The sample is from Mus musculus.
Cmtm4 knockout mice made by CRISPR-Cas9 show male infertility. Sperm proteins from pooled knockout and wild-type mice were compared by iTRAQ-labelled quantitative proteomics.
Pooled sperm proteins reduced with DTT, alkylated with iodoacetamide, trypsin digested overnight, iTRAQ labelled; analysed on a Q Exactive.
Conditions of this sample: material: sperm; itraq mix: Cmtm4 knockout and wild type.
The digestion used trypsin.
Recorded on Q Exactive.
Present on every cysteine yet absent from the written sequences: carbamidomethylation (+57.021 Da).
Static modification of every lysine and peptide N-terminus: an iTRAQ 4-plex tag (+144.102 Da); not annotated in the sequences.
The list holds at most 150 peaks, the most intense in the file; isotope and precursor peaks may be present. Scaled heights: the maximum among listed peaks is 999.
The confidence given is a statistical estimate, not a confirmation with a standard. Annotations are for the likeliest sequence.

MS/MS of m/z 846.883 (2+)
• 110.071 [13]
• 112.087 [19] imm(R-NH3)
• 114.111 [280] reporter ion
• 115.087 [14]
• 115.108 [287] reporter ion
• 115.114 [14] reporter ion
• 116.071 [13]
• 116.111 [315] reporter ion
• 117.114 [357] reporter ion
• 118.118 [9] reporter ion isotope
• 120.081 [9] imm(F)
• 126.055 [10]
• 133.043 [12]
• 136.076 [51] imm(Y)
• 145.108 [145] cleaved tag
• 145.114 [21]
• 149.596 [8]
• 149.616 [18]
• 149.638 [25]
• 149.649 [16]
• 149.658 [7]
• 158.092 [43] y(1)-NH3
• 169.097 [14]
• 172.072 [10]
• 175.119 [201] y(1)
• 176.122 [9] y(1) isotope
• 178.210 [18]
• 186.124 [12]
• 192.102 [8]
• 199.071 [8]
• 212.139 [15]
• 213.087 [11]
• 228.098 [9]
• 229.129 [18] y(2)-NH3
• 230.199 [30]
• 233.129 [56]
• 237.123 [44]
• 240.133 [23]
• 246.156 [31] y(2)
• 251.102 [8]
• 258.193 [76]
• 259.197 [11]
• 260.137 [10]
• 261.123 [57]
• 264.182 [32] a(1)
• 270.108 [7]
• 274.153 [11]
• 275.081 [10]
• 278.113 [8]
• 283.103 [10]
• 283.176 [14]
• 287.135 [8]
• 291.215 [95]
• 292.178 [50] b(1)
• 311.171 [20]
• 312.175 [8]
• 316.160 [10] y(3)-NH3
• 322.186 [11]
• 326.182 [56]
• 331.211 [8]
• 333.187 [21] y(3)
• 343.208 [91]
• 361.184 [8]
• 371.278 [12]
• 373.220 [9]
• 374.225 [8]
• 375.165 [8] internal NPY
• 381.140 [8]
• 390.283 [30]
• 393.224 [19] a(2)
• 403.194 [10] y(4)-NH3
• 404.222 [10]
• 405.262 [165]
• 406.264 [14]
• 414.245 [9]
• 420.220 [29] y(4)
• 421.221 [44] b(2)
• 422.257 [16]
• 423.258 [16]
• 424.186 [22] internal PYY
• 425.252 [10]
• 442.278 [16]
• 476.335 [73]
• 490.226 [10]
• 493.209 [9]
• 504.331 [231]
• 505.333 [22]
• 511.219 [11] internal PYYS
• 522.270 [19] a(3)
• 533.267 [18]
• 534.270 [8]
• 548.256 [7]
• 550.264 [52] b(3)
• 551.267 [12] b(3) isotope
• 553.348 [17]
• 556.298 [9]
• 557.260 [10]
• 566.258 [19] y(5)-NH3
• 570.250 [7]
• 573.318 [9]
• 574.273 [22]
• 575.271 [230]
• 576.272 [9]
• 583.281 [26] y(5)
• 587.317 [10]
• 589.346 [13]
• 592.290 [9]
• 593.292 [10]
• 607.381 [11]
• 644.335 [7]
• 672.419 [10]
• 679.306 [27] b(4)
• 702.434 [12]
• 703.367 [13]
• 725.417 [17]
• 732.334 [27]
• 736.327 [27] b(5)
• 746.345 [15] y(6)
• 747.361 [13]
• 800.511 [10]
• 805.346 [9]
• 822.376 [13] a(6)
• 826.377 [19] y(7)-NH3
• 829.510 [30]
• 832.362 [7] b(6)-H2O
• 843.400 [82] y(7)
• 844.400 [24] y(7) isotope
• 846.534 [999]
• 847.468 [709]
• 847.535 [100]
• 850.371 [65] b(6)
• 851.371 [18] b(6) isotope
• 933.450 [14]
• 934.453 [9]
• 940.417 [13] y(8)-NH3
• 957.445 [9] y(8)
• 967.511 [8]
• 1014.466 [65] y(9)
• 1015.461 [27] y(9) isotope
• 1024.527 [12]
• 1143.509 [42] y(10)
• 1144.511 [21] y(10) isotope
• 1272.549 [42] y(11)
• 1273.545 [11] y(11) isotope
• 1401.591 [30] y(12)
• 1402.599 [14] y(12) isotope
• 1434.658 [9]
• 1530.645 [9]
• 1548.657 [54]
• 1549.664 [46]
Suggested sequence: FEEEGNPYYSSAR, probability 99%
Modified residues: only the fixed ones; Explained intensity: 40%; Bonds covered: 12 of 12; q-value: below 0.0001; From protein: Methylcrotonoyl-CoA carboxylase beta chain, mitochondrial (Mccc2, Q3ULD5); Measured neutral mass: 1691.751 Da; Order not shown by the fragments: none